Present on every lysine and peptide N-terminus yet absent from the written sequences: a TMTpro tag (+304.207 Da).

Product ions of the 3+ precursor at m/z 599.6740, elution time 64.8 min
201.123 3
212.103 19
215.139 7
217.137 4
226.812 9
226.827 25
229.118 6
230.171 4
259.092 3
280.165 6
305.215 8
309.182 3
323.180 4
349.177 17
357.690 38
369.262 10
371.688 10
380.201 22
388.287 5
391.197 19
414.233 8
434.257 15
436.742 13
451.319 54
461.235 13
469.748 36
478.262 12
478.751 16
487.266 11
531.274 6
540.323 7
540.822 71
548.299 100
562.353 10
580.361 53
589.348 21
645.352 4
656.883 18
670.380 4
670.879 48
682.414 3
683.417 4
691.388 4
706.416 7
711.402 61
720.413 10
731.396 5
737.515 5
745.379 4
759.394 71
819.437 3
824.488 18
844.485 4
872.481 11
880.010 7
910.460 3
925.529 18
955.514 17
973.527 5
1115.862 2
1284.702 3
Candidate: ENPNITLMEK, 0.99
PTMs: only the fixed ones
Molecular formula: C66[13C]14H135N15[15N]4O24S
Mass error: +0.1 ppm
Bond coverage: 9 of 9
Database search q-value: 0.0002
Neutral mass: 1796.000 Da
Residues the ladder does not order: none
Marked peaks: 548.299 -> b2, 759.394 -> b4, 711.402 -> y3, 451.319 -> y1, 580.361 -> y2, 212.103 -> NP internal, 925.529 -> y5, 824.488 -> y4, 955.514 -> b6-H2O, 434.257 -> b1, 872.481 -> b5, 562.353 -> y2-H2O, 305.215 -> intact tag, 215.139 -> IT internal, 531.274 -> b2-NH3, 973.527 -> b6, 731.396 -> a4, 844.485 -> a5, 645.352 -> b3

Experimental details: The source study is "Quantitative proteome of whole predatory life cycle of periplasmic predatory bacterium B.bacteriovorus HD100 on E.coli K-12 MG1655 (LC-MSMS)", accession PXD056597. Species of origin: Bdellovibrio bacteriovorus HD100. The sample: strain: HD100 and K-12 MG1655; material: cell pellet; genotype: wild type; medium: Ca/HEPES buffer. The digestion used trypsin. Spectrometer: Orbitrap Fusion Lumos.